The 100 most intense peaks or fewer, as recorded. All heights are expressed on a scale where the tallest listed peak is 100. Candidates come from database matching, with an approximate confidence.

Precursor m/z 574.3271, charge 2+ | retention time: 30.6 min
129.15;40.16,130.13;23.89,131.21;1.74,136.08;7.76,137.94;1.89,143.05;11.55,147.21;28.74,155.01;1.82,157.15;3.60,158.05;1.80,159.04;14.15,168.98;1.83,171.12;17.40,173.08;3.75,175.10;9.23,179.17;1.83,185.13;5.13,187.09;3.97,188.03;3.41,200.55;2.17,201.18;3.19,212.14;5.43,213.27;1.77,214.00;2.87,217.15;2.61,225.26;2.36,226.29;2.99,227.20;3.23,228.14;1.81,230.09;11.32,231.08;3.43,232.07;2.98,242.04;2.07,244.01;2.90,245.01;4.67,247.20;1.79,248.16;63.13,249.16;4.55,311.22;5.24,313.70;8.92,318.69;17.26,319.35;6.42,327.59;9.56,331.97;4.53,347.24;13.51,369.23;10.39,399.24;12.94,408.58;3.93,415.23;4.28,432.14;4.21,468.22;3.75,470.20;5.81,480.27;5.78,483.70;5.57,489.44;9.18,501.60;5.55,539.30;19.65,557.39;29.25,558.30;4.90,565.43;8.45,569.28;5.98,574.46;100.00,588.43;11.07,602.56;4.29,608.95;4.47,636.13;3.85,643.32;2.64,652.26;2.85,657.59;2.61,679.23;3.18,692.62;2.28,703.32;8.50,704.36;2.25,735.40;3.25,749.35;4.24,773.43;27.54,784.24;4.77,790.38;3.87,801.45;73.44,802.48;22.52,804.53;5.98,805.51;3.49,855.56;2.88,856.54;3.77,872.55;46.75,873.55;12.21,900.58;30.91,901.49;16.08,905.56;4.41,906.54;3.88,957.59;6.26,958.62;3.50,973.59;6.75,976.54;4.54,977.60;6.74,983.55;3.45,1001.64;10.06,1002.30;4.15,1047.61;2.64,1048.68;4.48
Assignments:
129.15: a1
147.21: y1
248.16: y2
347.24: y3
399.24: b3
539.30: b5-H2O
557.39: b5
558.30: b5 M+1
565.43: prec-H2O++
801.45: b7
802.48: b7 M+1
900.58: b8
901.49: b8 M+1
983.55: b9-H2O
1001.64: b9
First choice: RIEASPFVTK
Reliability: 0.99
Molecular formula: C52H86N14O15 | Theoretical neutral mass: 1146.6397 Da | Precursor mass error: -0.1 ppm | Intensity explained: 38% | Cleavages seen: 5 of 9 | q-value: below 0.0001 | Source protein: Beta-carbonic anhydrase 1 (MSMEI_4858, I7G6I0) | Location: 133-142

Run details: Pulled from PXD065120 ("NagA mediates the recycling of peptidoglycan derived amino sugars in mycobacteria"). Species sampled: Mycolicibacterium smegmatis. Experimental condition: material: whole cells; medium: Middlebrook 7H9; time: mid-exponential phase (OD600 0.8); genotype: wild type. The proteins had been digested by trypsin. Note that the instrument was Orbitrap Fusion. The fragment scans are low resolution (about ±0.5 m/z).